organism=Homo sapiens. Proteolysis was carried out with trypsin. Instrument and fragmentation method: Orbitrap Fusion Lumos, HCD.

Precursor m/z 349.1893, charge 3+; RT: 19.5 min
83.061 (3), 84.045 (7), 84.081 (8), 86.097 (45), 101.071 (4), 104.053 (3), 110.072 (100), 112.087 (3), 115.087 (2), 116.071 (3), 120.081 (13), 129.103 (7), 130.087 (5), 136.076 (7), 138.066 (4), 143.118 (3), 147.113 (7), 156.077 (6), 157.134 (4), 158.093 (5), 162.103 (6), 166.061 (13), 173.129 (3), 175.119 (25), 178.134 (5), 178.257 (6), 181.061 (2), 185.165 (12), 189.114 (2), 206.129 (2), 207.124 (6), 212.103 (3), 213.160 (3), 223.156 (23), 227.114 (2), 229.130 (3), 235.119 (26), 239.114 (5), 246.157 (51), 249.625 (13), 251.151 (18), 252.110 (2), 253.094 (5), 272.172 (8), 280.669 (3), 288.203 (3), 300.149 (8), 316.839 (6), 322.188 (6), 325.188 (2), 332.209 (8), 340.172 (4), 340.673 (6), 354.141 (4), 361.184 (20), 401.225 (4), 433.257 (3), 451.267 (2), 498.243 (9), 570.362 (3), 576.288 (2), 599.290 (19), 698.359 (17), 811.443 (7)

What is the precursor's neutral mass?
A neutral mass of 1044.546 Da follows from (m/z − 1.00728) × 3.

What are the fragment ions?
m/z 175.119: y(1) +R
m/z 246.157: y(2) +A
m/z 361.184: y(3) +D
m/z 498.243: y(4) +H
m/z 249.625: y(4)++
m/z 599.290: y(5) +T
m/z 300.149: y(5)++
m/z 698.359: y(6) +V
m/z 811.443: y(7) +L
m/z 316.839: y(8)+++ +H
m/z 235.119: b(2) +PH
m/z 158.093: y(1)-NH3
m/z 229.130: y(2)-NH3
m/z 207.124: a(2)
m/z 185.165: int LV-CO
m/z 213.160: int LV
m/z 223.156: int HL-CO
m/z 239.114: int TH
m/z 251.151: int HL
m/z 253.094: int HD
m/z 354.141: int THD
m/z 451.267: int HLVT
m/z 86.097: L/I immonium
m/z 110.072: H immonium
m/z 112.087: R-NH3 immonium

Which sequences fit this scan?
1) PHLVTHDAR 99%